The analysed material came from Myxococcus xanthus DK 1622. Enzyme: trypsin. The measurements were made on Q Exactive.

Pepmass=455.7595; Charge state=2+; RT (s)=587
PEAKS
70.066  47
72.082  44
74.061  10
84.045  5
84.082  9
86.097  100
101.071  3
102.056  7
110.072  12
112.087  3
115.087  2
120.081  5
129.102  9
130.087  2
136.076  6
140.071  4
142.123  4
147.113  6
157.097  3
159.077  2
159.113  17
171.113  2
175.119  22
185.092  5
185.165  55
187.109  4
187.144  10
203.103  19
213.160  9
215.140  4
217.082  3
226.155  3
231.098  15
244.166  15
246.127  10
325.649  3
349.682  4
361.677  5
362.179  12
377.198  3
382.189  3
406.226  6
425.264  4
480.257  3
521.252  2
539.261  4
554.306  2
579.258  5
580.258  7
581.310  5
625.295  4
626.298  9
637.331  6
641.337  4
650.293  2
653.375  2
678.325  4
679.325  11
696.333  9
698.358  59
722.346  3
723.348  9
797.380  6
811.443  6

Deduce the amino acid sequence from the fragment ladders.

The neutral mass is 909.504 Da for the 2+ precursor at m/z 455.7595.

From a start of water plus a proton (19.018), the y ions read from the C-terminal end:
y1 175.119: +156.101 = R
y3 425.264: +250.145 = possibly H + L/I (order not shown)
y4 554.306: +129.042 = E
y5 641.337: +87.031 = S
y6 698.358: +57.021 = G
y7 811.443: +113.085 = L/I
Remaining mass between the last y ion and MH+: 99.07 = V

The steps fix VLGSE<250.145>R, where a mass stands for residues that they leave open. Any L could be I.

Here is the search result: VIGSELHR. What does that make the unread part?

- LH: calculated 250.143, observed 250.145
The peptide's calculated mass is 909.503 Da.

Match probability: 99%
Identified fragments: 86.097 -> immonium L/I, 698.358 -> y6, 185.165 -> a2, 72.082 -> immonium V, 175.119 -> y1, 110.072 -> immonium H, 213.160 -> b2, 102.056 -> immonium E, 811.443 -> y7, 406.226 -> y7(2+), 84.045 -> immonium E-H2O, 349.682 -> y6(2+), 425.264 -> y3, 641.337 -> y5, 217.082 -> internal SE, 112.087 -> immonium R-NH3, 171.113 -> internal IG, 554.306 -> y4